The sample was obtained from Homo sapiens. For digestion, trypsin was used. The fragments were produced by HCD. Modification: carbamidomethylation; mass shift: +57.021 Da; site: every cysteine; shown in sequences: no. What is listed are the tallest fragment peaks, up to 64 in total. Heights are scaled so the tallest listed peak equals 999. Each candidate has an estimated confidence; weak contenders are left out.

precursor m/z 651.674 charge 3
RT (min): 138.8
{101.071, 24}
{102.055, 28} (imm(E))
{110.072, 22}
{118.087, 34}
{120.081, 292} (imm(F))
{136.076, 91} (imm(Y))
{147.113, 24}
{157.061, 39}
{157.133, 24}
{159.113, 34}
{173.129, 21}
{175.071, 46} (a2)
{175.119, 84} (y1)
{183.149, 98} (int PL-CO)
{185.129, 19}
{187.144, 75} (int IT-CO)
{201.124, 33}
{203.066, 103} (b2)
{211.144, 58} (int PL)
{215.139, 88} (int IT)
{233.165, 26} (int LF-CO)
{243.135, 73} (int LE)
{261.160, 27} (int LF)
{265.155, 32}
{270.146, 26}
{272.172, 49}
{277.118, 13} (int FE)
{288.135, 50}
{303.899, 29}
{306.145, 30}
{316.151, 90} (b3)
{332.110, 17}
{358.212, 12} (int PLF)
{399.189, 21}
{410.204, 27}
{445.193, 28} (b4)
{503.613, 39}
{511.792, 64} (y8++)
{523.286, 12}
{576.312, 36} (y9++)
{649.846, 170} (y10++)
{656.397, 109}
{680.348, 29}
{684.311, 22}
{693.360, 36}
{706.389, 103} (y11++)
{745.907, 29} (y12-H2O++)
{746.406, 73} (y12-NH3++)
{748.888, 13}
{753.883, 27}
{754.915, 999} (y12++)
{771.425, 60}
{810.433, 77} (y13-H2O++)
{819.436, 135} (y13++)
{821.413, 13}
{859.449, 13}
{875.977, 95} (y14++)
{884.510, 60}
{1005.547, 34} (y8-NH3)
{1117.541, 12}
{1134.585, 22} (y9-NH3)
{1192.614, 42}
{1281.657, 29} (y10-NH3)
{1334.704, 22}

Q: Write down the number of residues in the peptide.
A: Peptide length = 16 residues.

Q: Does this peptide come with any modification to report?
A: Yes: deamidation on N2.

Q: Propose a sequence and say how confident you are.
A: SN[+0.9840]LEPLFESYITNLRR
Estimated confidence: 99%